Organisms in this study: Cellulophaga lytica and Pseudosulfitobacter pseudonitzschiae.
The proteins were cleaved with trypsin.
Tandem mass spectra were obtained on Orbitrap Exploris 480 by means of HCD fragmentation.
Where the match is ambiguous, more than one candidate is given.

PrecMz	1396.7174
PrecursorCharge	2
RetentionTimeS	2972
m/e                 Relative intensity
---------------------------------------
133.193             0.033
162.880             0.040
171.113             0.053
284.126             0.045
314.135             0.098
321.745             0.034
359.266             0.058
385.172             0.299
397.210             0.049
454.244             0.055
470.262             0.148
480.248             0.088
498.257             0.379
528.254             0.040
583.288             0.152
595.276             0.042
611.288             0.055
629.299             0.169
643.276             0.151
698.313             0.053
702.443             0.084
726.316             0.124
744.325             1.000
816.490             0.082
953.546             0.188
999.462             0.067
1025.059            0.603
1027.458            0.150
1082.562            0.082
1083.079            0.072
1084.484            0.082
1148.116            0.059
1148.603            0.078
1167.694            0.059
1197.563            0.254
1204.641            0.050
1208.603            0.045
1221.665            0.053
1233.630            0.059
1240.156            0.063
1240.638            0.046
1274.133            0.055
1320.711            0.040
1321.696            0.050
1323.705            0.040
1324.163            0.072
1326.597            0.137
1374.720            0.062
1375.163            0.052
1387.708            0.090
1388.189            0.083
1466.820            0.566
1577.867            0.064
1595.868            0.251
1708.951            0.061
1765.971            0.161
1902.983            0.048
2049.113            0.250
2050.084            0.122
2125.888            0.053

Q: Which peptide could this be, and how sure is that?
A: TPDAIMDPWGIEPTTTIHNLTELVK
Reliability: very strong, 99%

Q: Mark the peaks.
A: 171.113 is a2 | 284.126 is int. PDA | 314.135 is b3 | 359.266 is y3 | 385.172 is b4 | 397.210 is int. PDAI | 454.244 is int. PWGI | 470.262 is a5 | 480.248 is b5-H2O | 498.257 is b5 | 528.254 is int. PDAIM | 583.288 is int. PWGIE | 611.288 is b6-H2O | 629.299 is b6 | 643.276 is int. PDAIMD | 702.443 is y6 | 726.316 is b7-H2O | 744.325 is b7 | 816.490 is y7 | 953.546 is y8 | 999.462 is a9 | 1025.059 is y18++ | 1027.458 is b9 | 1082.562 is y19++ | 1084.484 is b10 | 1167.694 is y10 | 1197.563 is b11 | 1204.641 is y21++ | 1240.156 is y22++ | 1274.133 is b23++ | 1326.597 is b12 | 1387.708 is precursor-H2O++ | 1388.189 is precursor-NH3++ | 1466.820 is y13 | 1577.867 is y14-H2O | 1595.868 is y14 | 1708.951 is y15 | 1765.971 is y16 | 2049.113 is y18

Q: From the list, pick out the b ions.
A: b3, b4, b5, b6, b7, b9, b10, b11, b12 and b23.